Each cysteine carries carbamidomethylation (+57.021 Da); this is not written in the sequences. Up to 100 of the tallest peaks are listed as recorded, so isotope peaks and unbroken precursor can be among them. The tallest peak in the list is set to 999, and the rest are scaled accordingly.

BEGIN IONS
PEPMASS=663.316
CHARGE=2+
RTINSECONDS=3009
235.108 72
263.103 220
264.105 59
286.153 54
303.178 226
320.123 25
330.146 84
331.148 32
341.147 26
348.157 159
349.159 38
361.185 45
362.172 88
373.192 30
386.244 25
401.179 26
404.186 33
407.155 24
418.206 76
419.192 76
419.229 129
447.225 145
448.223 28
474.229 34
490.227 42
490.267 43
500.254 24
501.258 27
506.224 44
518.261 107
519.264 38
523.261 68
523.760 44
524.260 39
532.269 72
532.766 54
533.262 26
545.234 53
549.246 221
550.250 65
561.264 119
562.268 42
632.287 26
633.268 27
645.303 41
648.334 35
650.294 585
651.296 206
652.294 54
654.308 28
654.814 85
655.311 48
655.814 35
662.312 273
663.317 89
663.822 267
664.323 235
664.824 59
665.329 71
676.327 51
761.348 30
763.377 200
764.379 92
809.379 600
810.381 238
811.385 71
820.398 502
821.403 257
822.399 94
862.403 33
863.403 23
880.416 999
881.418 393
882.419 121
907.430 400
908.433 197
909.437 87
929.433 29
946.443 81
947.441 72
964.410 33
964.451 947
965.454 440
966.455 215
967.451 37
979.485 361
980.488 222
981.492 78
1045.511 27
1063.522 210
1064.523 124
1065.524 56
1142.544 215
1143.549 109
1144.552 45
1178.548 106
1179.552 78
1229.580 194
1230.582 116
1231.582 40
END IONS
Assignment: FDVGSGLTMDQR
Match confidence: 0.99
Calculated mass: 1324.6082 Da; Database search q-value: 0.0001; Residues the ladder does not order: Q11-R12
Matched peaks: y2 at 303.178 | y3 at 418.206 | y4 at 549.246 | y5 at 650.294 | y6 at 763.377 | y7 at 820.398 | y8 at 907.430 | y9 at 964.451 | y10 at 1063.522 | y10++ at 532.269 | y11 at 1178.548 | b2 at 263.103 | b3 at 362.172 | b4 at 419.192 | b5 at 506.224 | b7 at 676.327 | y2-NH3 at 286.153 | y5-H2O at 632.287 | y5-NH3 at 633.268 | y9-H2O at 946.443 | y10-H2O at 1045.511 | y10-H2O++ at 523.261 | b4-H2O at 401.179 | b6-H2O at 545.234 | a2 at 235.108 | a7 at 648.334 | precursor-H2O++ at 654.308 | precursor++ at 663.317 | b2 iso1 at 264.105 | y10-H2O++ iso1 at 523.760 | y10-H2O++ iso2 at 524.260 | y10++ iso1 at 532.766 | y4 iso1 at 550.250 | y5 iso1 at 651.296 | y5 iso2 at 652.294 | y6 iso1 at 764.379 | y7 iso1 at 821.403 | y8 iso1 at 908.433 | y8 iso2 at 909.437 | y9-H2O iso1 at 947.441 | y9 iso1 at 965.454 | y9 iso2 at 966.455 | y9 iso3 at 967.451 | y10 iso1 at 1064.523 | y10 iso2 at 1065.524 | y11 iso1 at 1179.552

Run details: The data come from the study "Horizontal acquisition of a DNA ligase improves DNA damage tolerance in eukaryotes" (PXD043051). The sample under study is from Adineta vaga. Conditions of this sample: material: whole animal soluble protein extract. The sample was digested using trypsin. Instrument of acquisition: timsTOF Pro.